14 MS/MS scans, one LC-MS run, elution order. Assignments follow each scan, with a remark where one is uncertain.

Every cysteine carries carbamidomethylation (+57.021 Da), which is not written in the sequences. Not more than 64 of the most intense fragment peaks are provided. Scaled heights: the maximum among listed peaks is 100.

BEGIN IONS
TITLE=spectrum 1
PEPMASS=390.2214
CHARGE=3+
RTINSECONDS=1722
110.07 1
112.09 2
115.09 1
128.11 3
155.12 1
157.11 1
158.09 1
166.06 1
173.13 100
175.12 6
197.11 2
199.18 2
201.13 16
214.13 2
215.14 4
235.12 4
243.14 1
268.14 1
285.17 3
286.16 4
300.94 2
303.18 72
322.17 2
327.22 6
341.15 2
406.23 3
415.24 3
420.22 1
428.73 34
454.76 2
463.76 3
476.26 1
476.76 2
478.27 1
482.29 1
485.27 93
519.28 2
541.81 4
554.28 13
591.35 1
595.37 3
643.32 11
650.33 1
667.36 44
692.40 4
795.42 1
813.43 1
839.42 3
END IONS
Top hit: IEPHTLTTTR - 0.90
Monoisotopic mass: 1167.6248 Da
Matched intensity: 7%
Residues whose order the peaks leave open: I1-E2
Ions assigned: 110.07 [H immonium] | 112.09 [R-NH3 immonium] | 157.11 [y1-H2O] | 158.09 [y1-NH3] | 175.12 [y1] | 215.14 [a2] | 243.14 [b2] | 406.23 [y7-H2O^2] | 415.24 [y7^2] | 454.76 [y8-H2O^2] | 463.76 [y8^2] | 478.27 [y4] | 519.28 [y9-H2O^2] | 591.35 [y5] | 692.40 [y6]

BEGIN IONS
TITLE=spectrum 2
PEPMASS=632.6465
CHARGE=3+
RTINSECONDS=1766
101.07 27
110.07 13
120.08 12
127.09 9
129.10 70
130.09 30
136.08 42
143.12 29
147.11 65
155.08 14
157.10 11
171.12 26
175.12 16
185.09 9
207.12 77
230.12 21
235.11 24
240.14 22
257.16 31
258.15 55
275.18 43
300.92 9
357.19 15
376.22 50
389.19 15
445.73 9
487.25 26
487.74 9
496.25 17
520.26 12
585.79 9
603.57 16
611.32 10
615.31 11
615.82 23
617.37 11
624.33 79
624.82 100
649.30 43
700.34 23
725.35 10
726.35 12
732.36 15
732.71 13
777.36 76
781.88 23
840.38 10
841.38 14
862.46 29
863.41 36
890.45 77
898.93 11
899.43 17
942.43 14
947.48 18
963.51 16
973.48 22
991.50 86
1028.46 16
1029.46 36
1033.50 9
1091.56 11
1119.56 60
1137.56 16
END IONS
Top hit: VAYYTQHNEGLDDSKR - 0.90
Monoisotopic mass: 1894.8810 Da
Matched intensity: 16%
Residues whose order the peaks leave open: T5-Q6, N8-K15
Ions assigned: 101.07 [Q immonium] | 110.07 [H immonium] | 136.08 [Y immonium] | 143.12 [a2] | 171.12 [b2] | 175.12 [y1] | 585.79 [y10^2] | 700.34 [y12^2] | 726.35 [b6] | 781.88 [y13^2] | 863.41 [b7] | 898.93 [y15^2] | 899.43 [y15^2 iso1] | 1033.50 [y9]
Probable second peptide in the scan: RAEYEQLTQK [z=2] - 147.11 [y1] | 275.18 [y2] | 357.19 [b3] | 376.22 [y3] | 520.26 [b4] | 617.37 [y5] | 649.30 [b5] | 777.36 [b6] | 890.45 [b7] | 991.50 [b8] | 1119.56 [b9]

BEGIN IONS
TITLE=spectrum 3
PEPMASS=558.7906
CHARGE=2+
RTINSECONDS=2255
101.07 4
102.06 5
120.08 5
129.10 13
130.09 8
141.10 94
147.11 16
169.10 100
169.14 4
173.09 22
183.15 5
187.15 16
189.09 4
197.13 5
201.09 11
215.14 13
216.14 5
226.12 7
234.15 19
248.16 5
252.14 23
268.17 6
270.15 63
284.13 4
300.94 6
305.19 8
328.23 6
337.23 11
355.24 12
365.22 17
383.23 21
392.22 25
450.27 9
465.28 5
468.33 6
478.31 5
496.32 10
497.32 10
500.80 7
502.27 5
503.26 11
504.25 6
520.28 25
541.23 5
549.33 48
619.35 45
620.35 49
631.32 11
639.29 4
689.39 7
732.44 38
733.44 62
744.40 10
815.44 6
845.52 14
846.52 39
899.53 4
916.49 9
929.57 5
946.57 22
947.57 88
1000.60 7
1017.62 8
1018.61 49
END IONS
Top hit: AETALGYYTK - 0.90
Monoisotopic mass: 1115.5499 Da
Matched intensity: 10%
Residues whose order the peaks leave open: A1-E2, G6-Y8
Ions assigned: 102.06 [E immonium] | 129.10 [y1-H2O] | 130.09 [y1-NH3] | 147.11 [y1] | 173.09 [a2] | 201.09 [b2] | 248.16 [y2] | 284.13 [b3-H2O] | 631.32 [y5] | 744.40 [y6] | 815.44 [y7] | 916.49 [y8]

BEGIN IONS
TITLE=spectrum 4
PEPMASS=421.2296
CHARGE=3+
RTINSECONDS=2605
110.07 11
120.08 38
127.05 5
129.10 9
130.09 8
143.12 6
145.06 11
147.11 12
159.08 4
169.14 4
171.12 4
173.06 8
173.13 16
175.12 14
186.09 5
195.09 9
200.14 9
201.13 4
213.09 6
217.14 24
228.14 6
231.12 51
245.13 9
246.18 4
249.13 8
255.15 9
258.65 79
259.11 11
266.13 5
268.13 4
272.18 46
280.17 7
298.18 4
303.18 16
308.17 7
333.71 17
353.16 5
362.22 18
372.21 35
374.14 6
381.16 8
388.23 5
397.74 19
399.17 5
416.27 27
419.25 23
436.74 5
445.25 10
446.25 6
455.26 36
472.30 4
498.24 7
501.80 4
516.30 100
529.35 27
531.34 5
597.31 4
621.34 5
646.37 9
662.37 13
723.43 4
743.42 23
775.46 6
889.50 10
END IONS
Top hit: DGSINLFRPDK - 0.90
Monoisotopic mass: 1260.6463 Da
Matched intensity: 15%
Residues whose order the peaks leave open: D1-G2, F7-D10
Ions assigned: 120.08 [F immonium] | 129.10 [y1-H2O] | 130.09 [y1-NH3] | 145.06 [a2] | 147.11 [y1] | 173.06 [b2] | 388.23 [y6^2] | 436.74 [y7-NH3^2] | 445.25 [y7^2] | 501.80 [y8^2] | 662.37 [y5] | 775.46 [y6] | 889.50 [y7]

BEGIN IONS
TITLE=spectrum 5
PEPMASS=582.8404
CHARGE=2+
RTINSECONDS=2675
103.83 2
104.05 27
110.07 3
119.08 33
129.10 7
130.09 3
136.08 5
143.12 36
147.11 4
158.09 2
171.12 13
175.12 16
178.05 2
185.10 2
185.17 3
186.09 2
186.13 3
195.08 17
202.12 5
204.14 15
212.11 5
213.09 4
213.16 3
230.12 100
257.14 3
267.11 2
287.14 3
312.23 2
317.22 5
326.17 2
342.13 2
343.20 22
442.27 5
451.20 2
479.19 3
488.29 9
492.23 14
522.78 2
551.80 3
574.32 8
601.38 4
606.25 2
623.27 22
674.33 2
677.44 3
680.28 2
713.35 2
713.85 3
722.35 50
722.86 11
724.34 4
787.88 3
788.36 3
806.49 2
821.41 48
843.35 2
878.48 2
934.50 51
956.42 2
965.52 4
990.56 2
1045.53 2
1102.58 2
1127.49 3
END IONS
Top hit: RLLAMYLER - 0.60; else none of these - 0.40
Ions assigned: 104.05 [M immonium] | 136.08 [Y immonium] | 158.09 [y1-NH3] | 175.12 [y1] | 287.14 [y2-NH3] | 574.32 [precursor-NH3^2] | 990.56 [b8]

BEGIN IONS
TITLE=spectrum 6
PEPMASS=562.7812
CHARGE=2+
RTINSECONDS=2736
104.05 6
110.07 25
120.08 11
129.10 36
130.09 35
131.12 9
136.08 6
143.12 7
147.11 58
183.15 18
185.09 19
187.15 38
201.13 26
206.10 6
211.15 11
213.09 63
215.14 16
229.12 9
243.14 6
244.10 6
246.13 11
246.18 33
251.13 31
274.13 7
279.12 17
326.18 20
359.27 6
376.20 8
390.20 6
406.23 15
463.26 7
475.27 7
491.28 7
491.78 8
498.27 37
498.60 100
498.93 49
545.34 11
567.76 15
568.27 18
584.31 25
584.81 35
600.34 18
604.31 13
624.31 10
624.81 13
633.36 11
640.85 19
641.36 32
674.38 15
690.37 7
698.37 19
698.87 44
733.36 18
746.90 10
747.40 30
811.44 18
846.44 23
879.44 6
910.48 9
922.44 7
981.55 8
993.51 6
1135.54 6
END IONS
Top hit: MFLEEVSGGR - 0.90
Monoisotopic mass: 1123.5332 Da
Matched intensity: 11%
Residues whose order the peaks leave open: S7-R10
Ions assigned: 104.05 [M immonium] | 120.08 [F immonium] | 251.13 [a2] | 279.12 [b2] | 376.20 [y4] | 475.27 [y5] | 604.31 [y6] | 733.36 [y7] | 846.44 [y8] | 993.51 [y9]

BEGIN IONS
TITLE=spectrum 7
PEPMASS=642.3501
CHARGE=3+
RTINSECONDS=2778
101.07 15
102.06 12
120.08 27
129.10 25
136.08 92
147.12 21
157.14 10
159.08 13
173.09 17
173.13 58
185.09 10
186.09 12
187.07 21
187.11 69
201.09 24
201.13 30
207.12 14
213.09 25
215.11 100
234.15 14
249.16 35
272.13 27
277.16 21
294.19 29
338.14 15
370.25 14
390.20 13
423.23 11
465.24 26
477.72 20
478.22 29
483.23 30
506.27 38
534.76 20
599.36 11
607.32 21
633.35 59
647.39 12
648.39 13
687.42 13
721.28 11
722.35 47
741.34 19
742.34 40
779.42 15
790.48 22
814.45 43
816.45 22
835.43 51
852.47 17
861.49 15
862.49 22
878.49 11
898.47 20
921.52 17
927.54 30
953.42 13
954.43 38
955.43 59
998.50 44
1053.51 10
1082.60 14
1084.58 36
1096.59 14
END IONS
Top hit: KQITQTNIYLDTPDFK - 0.99
Monoisotopic mass: 1923.9942 Da
Matched intensity: 31%
Residues whose order the peaks leave open: K1-I3, T4-Q5, T6-N7, P13-D14
Ions assigned: 101.07 [Q immonium] | 120.08 [F immonium] | 129.10 [y1-H2O] | 136.08 [Y immonium] | 147.12 [y1] | 277.16 [y2-NH3] | 294.19 [y2] | 370.25 [b3] | 506.27 [y4] | 599.36 [b5] | 607.32 [y5] | 722.35 [y6] | 814.45 [b7] | 835.43 [y7] | 927.54 [b8] | 998.50 [y8]

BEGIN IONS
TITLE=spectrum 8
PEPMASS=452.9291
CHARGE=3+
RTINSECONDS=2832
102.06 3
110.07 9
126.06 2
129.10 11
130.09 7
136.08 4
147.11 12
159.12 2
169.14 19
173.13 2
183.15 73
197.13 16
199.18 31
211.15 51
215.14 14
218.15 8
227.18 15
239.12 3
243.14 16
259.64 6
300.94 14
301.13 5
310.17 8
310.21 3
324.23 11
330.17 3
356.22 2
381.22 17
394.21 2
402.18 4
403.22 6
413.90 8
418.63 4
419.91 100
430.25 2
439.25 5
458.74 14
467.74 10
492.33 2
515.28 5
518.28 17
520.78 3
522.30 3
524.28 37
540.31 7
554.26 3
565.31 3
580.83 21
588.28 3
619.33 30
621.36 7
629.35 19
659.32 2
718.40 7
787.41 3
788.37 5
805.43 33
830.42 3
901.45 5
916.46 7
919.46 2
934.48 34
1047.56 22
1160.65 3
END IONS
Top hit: VPLLESVTHYAK - 0.99
Monoisotopic mass: 1355.7449 Da
Matched intensity: 90%
Residues whose order the peaks leave open: none
Ions assigned: 102.06 [E immonium] | 110.07 [H immonium] | 129.10 [y1-H2O] | 130.09 [y1-NH3] | 136.08 [Y immonium] | 147.11 [y1] | 169.14 [a2] | 183.15 [PL-CO internal] | 197.13 [b2] | 199.18 [LL-CO internal] | 211.15 [PL internal] | 215.14 [LE-CO internal] | 218.15 [y2] | 227.18 [LL internal] | 239.12 [TH internal] | 243.14 [LE internal] | 259.64 [y4^2] | 301.13 [HY internal] | 310.17 [y5^2] | 310.21 [b3] | 324.23 [PLL internal] | 330.17 [LES internal] | 356.22 [LLE internal] | 381.22 [y3] | 394.21 [y7-H2O^2] | 402.18 [THY internal] | 403.22 [y7^2] | 419.91 [y11^3] | 458.74 [y8-H2O^2] | 467.74 [y8^2] | 515.28 [y9-H2O^2] | 518.28 [y4] | 524.28 [y9^2] | 540.31 [PLLES internal] | 580.83 [y10^2] | 619.33 [y5] | 629.35 [y11^2] | 718.40 [y6] | 805.43 [y7] | 916.46 [y8-H2O] | 934.48 [y8] | 1047.56 [y9] | 1160.65 [y10]

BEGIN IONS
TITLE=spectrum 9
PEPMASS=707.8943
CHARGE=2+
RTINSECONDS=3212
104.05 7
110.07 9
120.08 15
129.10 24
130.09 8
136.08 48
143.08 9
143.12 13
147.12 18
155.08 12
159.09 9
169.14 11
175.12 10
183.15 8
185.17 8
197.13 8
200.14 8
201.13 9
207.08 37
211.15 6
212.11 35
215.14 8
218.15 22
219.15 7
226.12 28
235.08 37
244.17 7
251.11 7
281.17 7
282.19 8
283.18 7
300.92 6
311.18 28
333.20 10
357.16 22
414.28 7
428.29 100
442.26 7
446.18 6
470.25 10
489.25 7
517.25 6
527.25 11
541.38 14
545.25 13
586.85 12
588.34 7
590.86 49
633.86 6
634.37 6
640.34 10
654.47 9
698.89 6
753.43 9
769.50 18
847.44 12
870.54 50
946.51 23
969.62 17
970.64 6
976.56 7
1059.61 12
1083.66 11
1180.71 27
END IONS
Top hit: M[+15.9949]SPNVTDIIPIAK - 0.99
Monoisotopic mass: 1413.7538 Da
Matched intensity: 61%
Residues whose order the peaks leave open: P10-I11
Ions assigned: 104.05 [M immonium] | 129.10 [y1-H2O] | 130.09 [y1-NH3] | 147.12 [y1] | 183.15 [IP-CO internal] | 200.14 [y2-H2O] | 201.13 [y2-NH3] | 207.08 [a2] | 211.15 [IP internal] | 212.11 [PN internal] | 218.15 [y2] | 235.08 [b2] | 282.19 [PIA internal] | 311.18 [PNV internal] | 428.29 [y4] | 446.18 [b4] | 517.25 [a5] | 527.25 [PNVTD internal] | 541.38 [y5] | 545.25 [b5] | 590.86 [y11^2] | 634.37 [y12^2] | 640.34 [PNVTDI internal] | 654.47 [y6] | 698.89 [precursor-H2O^2] | 769.50 [y7] | 870.54 [y8] | 969.62 [y9] | 1083.66 [y10] | 1180.71 [y11]

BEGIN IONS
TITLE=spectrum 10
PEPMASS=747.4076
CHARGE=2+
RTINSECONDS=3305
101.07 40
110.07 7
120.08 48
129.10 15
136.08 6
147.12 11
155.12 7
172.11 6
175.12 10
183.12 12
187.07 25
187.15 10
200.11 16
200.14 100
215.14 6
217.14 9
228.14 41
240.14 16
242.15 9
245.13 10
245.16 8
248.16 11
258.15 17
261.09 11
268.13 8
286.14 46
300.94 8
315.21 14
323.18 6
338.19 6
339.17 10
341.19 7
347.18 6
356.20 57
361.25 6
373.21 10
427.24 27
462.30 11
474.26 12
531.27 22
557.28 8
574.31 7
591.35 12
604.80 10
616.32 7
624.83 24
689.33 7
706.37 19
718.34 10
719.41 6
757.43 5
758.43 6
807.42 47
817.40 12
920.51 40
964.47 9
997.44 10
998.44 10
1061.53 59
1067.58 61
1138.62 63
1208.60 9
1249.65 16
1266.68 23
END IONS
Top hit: NLQAFLTDETLTK - 0.99
Monoisotopic mass: 1492.7773 Da
Matched intensity: 62%
Residues whose order the peaks leave open: N1-L2
Ions assigned: 101.07 [Q immonium] | 120.08 [F immonium] | 129.10 [y1-H2O] | 147.12 [y1] | 187.15 [LT-CO internal] | 200.14 [a2] | 215.14 [LT internal] | 228.14 [b2] | 242.15 [LQ internal] | 248.16 [y2] | 338.19 [b3-H2O] | 339.17 [b3-NH3] | 347.18 [QAF internal] | 356.20 [b3] | 361.25 [y3] | 427.24 [b4] | 462.30 [y4] | 557.28 [b5-NH3] | 574.31 [b5] | 591.35 [y5] | 624.83 [y11-H2O^2] | 706.37 [y6] | 807.42 [y7] | 920.51 [y8] | 1067.58 [y9] | 1138.62 [y10] | 1249.65 [y11-NH3] | 1266.68 [y11]
Probable second peptide in the scan: EGVFPFVEDTPEK [z=2] - 187.07 [b2] | 286.14 [b3] | 373.21 [y3] | 474.26 [y4] | 718.34 [y6] | 817.40 [y7] | 964.47 [y8] | 1061.53 [y9] | 1208.60 [y10]

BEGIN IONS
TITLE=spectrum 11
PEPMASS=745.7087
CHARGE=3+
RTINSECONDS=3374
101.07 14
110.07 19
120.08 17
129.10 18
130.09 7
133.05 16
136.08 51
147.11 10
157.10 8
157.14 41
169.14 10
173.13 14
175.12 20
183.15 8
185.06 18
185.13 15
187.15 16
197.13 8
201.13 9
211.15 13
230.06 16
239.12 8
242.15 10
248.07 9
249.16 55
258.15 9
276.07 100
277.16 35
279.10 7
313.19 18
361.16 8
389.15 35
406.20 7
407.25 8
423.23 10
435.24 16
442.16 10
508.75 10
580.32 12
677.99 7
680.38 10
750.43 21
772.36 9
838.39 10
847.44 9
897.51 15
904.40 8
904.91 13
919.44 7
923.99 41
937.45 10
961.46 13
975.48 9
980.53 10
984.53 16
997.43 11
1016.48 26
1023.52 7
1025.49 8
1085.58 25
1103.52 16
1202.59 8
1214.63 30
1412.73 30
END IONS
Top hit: CDLPVTHPLVSPFYADFEK - 0.99
Monoisotopic mass: 2234.0718 Da
Matched intensity: 51%
Residues whose order the peaks leave open: C1-D2, P4-H7, P8-L9, P12-F13, Y14-D16, F17-E18
Ions assigned: 110.07 [H immonium] | 120.08 [F immonium] | 129.10 [y1-H2O] | 130.09 [y1-NH3] | 133.05 [a1] | 136.08 [Y immonium] | 147.11 [y1] | 169.14 [PV-CO internal] | 173.13 [VT-CO internal] | 183.15 [LP-CO internal] | 197.13 [PV internal] | 201.13 [VT internal] | 211.15 [LP internal] | 239.12 [TH internal] | 248.07 [a2] | 258.15 [y2-H2O] | 276.07 [b2] | 361.16 [a3] | 389.15 [b3] | 406.20 [y3-NH3] | 423.23 [y3] | 435.24 [PVTH internal] | 508.75 [y8^2] | 772.36 [y6] | 923.99 [y16^2] | 980.53 [y17^2] | 1016.48 [y8] | 1103.52 [y9] | 1202.59 [y10] | 1412.73 [y12]
Probable second peptide in the scan: YLETSFGIYELR [z=2] - 175.12 [y1] | 277.16 [b2] | 580.32 [y4] | 750.43 [y6] | 984.53 [y8] | 1085.58 [y9] | 1214.63 [y10]

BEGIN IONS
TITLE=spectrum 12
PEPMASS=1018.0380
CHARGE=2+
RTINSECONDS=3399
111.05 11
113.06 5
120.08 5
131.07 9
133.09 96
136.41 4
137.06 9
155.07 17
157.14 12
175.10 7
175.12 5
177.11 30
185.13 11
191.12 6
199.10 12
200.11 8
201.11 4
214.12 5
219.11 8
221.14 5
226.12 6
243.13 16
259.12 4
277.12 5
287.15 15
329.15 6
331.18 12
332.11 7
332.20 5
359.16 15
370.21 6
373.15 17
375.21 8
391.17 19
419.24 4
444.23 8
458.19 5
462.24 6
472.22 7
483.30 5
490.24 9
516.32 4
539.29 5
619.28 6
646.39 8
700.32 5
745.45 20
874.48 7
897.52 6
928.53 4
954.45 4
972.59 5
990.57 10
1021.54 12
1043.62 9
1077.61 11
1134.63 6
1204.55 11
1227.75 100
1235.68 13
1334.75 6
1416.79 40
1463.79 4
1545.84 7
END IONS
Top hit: EFNVEPEISPQLIATGYK - 0.90
Monoisotopic mass: 2034.0310 Da
Matched intensity: 20%
Residues whose order the peaks leave open: E1-F2, P6-I8, P10-I13, A14-K18
Ions assigned: 120.08 [F immonium] | 277.12 [b2] | 373.15 [b3-H2O] | 391.17 [b3] | 462.24 [a4] | 472.22 [b4-H2O] | 490.24 [b4] | 539.29 [y5] | 619.28 [b5] | 990.57 [y9] | 1077.61 [y10] | 1416.79 [y13] | 1545.84 [y14]
Probable second peptide in the scan: AQEELEVTLFEGTAGGGVVK [z=2] - 200.11 [b2] | 329.15 [b3] | 458.19 [b4] | 516.32 [y6] | 700.32 [b6] | 874.48 [y10] | 1021.54 [y11] | 1134.63 [y12] | 1235.68 [y13] | 1334.75 [y14] | 1463.79 [y15]

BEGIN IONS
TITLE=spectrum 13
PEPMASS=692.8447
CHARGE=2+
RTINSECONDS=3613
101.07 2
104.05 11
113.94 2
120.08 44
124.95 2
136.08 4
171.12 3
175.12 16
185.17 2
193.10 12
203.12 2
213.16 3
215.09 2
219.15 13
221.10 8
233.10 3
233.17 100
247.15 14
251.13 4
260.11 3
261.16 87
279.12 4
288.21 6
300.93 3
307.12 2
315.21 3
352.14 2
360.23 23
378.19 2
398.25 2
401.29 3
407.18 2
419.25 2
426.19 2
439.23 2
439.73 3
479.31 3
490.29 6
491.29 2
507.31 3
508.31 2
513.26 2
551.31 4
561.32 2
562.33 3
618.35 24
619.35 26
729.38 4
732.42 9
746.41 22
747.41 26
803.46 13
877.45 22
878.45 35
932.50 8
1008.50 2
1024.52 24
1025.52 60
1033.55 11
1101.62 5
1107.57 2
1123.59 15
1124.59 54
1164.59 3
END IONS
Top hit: GYMTEAIEAMIR - 0.90
Monoisotopic mass: 1383.6527 Da
Matched intensity: 14%
Residues whose order the peaks leave open: G1-Y2, I7-E8
Ions assigned: 104.05 [M immonium] | 136.08 [Y immonium] | 175.12 [y1] | 193.10 [a2] | 221.10 [b2] | 288.21 [y2] | 352.14 [b3] | 419.25 [y3] | 490.29 [y4] | 732.42 [y6] | 803.46 [y7] | 932.50 [y8] | 1033.55 [y9] | 1164.59 [y10]
Probable second peptide in the scan: FIVFMQGCLLR [z=2] - 261.16 [b2] | 360.23 [b3] | 401.29 [y3] | 561.32 [y4] | 618.35 [y5] | 746.41 [y6] | 877.45 [y7] | 1024.52 [y8] | 1123.59 [y9]

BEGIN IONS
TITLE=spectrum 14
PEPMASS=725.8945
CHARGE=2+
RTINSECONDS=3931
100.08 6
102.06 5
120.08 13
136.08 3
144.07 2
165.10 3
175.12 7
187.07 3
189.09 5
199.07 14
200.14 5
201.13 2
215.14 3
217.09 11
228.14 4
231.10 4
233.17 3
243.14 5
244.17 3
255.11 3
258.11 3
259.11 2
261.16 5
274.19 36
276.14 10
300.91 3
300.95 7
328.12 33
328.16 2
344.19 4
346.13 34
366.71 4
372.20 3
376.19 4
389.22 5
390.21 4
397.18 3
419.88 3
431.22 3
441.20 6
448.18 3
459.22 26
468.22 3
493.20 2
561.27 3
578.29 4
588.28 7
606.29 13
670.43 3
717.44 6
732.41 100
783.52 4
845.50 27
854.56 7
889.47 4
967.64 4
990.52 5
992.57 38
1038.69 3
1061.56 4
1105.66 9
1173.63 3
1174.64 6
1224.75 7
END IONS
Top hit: DTELFIPFVDVR - 0.99
Monoisotopic mass: 1449.7504 Da
Matched intensity: 75%
Residues whose order the peaks leave open: D1-T2, P7-V9
Ions assigned: 102.06 [E immonium] | 120.08 [F immonium] | 175.12 [y1] | 189.09 [a2] | 199.07 [b2-H2O] | 215.14 [EL-CO internal] | 217.09 [b2] | 231.10 [TE internal] | 233.17 [LF-CO internal] | 243.14 [EL internal] | 261.16 [LF internal] | 274.19 [y2] | 328.12 [b3-H2O] | 346.13 [b3] | 366.71 [y6^2] | 372.20 [y3-NH3] | 389.22 [y3] | 390.21 [ELF internal] | 431.22 [a4] | 441.20 [b4-H2O] | 459.22 [b4] | 578.29 [a5] | 588.28 [b5-H2O] | 606.29 [b5] | 732.41 [y6] | 845.50 [y7] | 992.57 [y8] | 1105.66 [y9]

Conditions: Recorded for this sample: material: bacterial cells; medium: meat simulation medium; time: exponential growth phase. Digestion protease: trypsin. Mass spectrometer: Q Exactive HF-X. Fragmentation method: HCD.